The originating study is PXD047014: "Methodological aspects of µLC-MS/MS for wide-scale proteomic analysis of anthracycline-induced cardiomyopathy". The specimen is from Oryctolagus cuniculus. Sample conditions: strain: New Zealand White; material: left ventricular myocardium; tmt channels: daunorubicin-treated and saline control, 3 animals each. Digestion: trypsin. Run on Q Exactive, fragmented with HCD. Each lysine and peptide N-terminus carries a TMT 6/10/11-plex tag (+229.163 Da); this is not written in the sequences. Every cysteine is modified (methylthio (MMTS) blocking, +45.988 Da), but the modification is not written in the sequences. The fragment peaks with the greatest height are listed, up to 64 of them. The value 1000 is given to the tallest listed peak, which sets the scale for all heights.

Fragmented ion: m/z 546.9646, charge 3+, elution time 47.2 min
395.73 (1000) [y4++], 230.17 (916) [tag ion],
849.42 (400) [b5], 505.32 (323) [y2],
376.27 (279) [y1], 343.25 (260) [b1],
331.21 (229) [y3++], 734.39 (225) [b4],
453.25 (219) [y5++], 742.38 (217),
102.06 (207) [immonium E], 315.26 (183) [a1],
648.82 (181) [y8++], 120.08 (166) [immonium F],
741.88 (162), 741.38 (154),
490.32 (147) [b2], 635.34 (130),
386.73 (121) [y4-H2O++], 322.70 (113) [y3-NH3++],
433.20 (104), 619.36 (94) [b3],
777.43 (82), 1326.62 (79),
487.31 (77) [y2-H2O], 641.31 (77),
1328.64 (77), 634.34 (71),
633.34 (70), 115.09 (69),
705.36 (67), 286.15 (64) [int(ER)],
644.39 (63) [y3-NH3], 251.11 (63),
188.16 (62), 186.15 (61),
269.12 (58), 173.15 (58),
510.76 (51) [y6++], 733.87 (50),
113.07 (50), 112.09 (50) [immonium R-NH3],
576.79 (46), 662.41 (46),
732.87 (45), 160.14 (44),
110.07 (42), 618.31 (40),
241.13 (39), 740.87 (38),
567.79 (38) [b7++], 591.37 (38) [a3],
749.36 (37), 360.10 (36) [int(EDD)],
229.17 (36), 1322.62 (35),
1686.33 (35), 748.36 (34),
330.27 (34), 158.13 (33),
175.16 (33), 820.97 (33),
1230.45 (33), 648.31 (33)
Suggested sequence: LFEDDEREK [0.99]
Mods: only the fixed ones | Formula: C66[13C]8H117N15[15N]2O24 | Precursor mass error: +3.2 ppm | Bond coverage: 8 of 8 | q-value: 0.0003 | Source protein: PALM2 and AKAP2 fusion (PALM2AKAP2, G1TEX9) | Residues whose order the peaks leave open: none